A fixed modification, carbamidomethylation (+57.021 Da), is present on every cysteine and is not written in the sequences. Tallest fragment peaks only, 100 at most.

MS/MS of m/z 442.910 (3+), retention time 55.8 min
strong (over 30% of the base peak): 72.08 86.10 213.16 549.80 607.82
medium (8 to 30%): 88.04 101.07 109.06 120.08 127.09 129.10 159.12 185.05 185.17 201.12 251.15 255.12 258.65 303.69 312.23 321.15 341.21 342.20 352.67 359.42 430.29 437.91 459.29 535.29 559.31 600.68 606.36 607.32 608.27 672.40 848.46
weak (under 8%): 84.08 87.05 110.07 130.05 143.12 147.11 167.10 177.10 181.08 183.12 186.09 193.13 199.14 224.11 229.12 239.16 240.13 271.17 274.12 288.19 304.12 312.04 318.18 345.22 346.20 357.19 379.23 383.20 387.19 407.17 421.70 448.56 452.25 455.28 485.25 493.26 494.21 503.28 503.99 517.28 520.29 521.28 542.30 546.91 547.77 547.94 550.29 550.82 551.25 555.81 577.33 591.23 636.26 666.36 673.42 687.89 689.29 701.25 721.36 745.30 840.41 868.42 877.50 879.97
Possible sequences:
- LDLHNAGFLAQK (very strong, 99%)
Modifications: none; Theoretical neutral mass: 1325.7092 Da; Bond coverage: 8 of 11
Marked peaks:
86.10: immonium L/I
87.05: immonium N
88.04: immonium D
101.07: immonium Q
110.07: immonium H
120.08: immonium F
129.10: y1-H2O
147.11: y1
201.12: a2
229.12: b2
240.13: b4++
303.69: y5++
318.18: GFL internal
342.20: b3
346.20: y3
352.67: b7-NH3++
459.29: y4
493.26: y9++
549.80: y10++
606.36: y5
607.32: y11++
721.36: b7
848.46: y8
868.42: b8

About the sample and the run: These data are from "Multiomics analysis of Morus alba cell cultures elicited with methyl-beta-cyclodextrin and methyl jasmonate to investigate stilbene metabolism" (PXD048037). The sample was obtained from Morus alba. Sample conditions: material: suspension culture cells; extract: total protein, phenol extraction, tryptic digest. The sample was digested using trypsin. Acquired on 6550 iFunnel Q-TOF LC/MS with CID.